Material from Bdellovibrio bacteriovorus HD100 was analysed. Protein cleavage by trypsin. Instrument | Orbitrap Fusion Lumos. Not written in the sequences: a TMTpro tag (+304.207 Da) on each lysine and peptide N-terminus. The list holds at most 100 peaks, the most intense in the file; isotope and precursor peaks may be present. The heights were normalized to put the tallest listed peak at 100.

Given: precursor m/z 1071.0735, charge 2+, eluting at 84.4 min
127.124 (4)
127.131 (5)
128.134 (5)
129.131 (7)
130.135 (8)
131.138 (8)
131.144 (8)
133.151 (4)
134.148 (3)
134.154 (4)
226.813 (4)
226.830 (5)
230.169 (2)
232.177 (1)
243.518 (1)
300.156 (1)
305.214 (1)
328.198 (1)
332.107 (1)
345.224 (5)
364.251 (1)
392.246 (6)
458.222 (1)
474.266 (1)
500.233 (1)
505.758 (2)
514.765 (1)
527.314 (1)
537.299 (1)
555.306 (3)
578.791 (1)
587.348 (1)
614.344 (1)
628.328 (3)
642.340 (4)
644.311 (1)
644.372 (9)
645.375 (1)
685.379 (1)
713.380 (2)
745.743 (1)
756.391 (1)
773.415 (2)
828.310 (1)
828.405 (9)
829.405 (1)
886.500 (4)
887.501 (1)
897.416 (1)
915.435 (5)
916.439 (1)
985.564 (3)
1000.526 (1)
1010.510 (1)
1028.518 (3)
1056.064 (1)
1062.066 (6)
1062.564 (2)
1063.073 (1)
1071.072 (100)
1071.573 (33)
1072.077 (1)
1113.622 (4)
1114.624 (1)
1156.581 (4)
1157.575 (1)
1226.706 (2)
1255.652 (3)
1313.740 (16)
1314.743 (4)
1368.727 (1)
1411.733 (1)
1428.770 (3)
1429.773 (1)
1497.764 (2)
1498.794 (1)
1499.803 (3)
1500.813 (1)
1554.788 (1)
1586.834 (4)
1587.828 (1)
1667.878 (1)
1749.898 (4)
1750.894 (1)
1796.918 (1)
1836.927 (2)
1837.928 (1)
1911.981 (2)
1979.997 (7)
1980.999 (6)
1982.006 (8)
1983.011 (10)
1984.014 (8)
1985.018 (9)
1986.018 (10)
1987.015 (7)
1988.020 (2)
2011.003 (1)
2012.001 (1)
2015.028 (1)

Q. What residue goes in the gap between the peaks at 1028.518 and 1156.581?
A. The match is glutamine (Q): gap 128.063, residue mass 128.059.

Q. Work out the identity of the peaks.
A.
- y3+, 345.224
- y4+, 474.266
- y5+, 587.348
- y6+, 644.372
- y7+, 773.415
- y8+, 886.500
- y9+, 985.564
- y10+, 1113.622
- y11+, 1226.706
- y12+, 1313.740
- y13+, 1428.770
- y14+, 1499.803
- y15+, 1586.834
- y16+, 1749.898
- b1+, 392.246
- b2+, 555.306
- b3+, 642.340
- b4+, 713.380
- b5+, 828.405
- b6+, 915.435
- b7+, 1028.518
- b8+, 1156.581
- b9+, 1255.652
- b10+, 1368.727
- b11+, 1497.764
- b12+, 1554.788
- b13+, 1667.878
- b14+, 1796.918
- y3-NH3+, 328.198
- y7-NH3+, 756.391
- y13-NH3+, 1411.733
- b2-H2O+, 537.299
- b7-H2O+, 1010.510
- a1+, 364.251
- a2+, 527.314
- a3+, 614.344
- a4+, 685.379
- a7+, 1000.526
- prec-H2O++, 1062.066
- prec++, 1071.072
- internal LEG, 300.156
- whole tag, 305.214
- reporter, 127.124
- reporter, 127.131
- reporter, 128.134
- reporter, 129.131
- reporter, 130.135
- reporter, 131.138
- reporter, 131.144
- reporter, 133.151
- reporter, 134.148
- reporter, 134.154
- y6+ iso1, 645.375
- b5+ iso1, 829.405
- y8+ iso1, 887.501
- b6+ iso1, 916.439
- prec-H2O++ iso1, 1062.564
- prec-H2O++ iso2, 1063.073
- prec++ iso1, 1071.573
- prec++ iso2, 1072.077
- y10+ iso1, 1114.624
- b8+ iso1, 1157.575
- y12+ iso1, 1314.743
- y13+ iso1, 1429.773
- y14+ iso1, 1500.813
- y15+ iso1, 1587.828
- y16+ iso1, 1750.894

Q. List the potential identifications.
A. SYSADSIQVLEGLEAVR, 99%

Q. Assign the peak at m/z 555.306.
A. You are looking at b2+ at m/z 555.306, which corresponds to the first 2 residues (SY), charge 1+.

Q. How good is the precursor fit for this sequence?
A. m/z calculated: 1071.0741. Resulting error: -0.6 ppm.

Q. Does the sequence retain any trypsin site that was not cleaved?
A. There are none.